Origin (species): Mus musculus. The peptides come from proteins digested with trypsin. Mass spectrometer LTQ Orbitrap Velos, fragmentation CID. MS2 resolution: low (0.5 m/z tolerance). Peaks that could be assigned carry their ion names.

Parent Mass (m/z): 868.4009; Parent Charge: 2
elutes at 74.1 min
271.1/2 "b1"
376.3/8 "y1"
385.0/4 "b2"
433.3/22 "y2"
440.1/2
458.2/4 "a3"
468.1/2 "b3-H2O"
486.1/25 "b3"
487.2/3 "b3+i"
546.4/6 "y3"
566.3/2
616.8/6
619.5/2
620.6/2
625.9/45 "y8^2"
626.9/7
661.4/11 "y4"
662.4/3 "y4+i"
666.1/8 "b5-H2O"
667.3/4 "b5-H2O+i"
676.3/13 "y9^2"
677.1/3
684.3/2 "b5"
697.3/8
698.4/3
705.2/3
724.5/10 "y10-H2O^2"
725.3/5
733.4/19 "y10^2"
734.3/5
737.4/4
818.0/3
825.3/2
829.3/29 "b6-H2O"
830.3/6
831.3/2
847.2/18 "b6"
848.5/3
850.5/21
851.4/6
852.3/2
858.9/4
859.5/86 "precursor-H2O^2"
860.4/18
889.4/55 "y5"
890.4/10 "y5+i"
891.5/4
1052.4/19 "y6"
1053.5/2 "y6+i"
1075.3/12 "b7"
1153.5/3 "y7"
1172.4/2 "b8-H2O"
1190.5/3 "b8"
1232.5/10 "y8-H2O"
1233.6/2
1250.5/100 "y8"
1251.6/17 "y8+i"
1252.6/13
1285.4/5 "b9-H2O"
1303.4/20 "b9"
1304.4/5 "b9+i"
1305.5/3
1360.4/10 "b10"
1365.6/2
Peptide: [+42.0106]-C[+125.0477]NTPTYC[+125.0477]DLGK[+229.1629]
ID confidence: high
Mods: acetylation on the N-terminus, N-ethylmaleimide on C1, N-ethylmaleimide on C7 and a TMT 6/10/11-plex tag on K11 | Monoisotopic mass: 1734.7796 Da | Precursor error: +4.4 ppm | Explained intensity: 81% | Backbone bonds with an ion: 10 of 10 | From protein: Non-selective voltage-gated ion channel VDAC3 (Vdac3, Q60931) | Protein's organism: Mus musculus